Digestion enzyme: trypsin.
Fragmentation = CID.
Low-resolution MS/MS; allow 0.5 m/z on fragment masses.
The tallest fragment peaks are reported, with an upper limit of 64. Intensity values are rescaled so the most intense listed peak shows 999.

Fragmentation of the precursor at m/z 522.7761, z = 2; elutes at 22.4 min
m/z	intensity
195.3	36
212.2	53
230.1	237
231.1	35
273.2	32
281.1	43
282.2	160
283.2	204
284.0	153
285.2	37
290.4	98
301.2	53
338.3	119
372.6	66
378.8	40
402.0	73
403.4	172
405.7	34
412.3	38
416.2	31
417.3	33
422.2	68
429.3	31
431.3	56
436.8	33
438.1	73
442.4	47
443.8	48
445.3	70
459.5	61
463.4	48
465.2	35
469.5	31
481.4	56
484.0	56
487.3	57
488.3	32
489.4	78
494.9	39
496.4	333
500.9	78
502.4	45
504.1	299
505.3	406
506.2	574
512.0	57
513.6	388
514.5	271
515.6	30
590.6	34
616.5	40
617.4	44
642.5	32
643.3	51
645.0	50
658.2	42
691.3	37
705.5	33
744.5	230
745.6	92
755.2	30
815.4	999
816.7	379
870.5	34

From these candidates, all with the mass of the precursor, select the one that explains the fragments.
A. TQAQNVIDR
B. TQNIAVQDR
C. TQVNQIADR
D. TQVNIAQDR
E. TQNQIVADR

The answer is A, TQAQNVIDR. Matches among the b and y ions: 13 for A, 5 for B, 6 for C, 7 for D and 6 for E.

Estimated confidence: secure, 99%
Peak assignments:
815.4  y7
513.6  p-H2O 2+
230.1  b2
744.5  y6
283.2  b3-H2O
403.4  y3
290.4  y2
745.6  y6 iso1
301.2  b3
212.2  b2-H2O
502.4  y4
616.5  y5
412.3  b4-NH3
870.5  b8
642.5  b6
429.3  b4